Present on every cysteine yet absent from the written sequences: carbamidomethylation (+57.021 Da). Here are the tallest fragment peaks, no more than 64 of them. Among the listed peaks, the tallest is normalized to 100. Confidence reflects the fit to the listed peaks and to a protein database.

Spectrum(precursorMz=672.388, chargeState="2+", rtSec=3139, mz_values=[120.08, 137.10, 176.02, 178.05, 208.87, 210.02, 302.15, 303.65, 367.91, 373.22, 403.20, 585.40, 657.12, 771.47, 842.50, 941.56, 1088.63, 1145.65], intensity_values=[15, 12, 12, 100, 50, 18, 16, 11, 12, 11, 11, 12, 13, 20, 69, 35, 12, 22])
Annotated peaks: {"842.50": "y8", "941.56": "y9", "1145.65": "y11", "771.47": "y7", "120.08": "immonium F", "1088.63": "y10", "585.40": "y5"}
Peptide: TPGFVAADLIALR - 99%
PTMs: none
Formula: C62H102N16O17
Theoretical neutral mass: 1342.7609 Da
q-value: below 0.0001
Protein: ATPase (RAM_43965, A0A9R0P6T5)
Measured neutral mass: 1342.761 Da

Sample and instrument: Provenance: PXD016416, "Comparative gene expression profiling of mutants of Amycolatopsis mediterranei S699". Sample from Amycolatopsis mediterranei S699. Sample conditions: material: cells. The proteins were cleaved with trypsin. What were the spectra measured on? Q Exactive.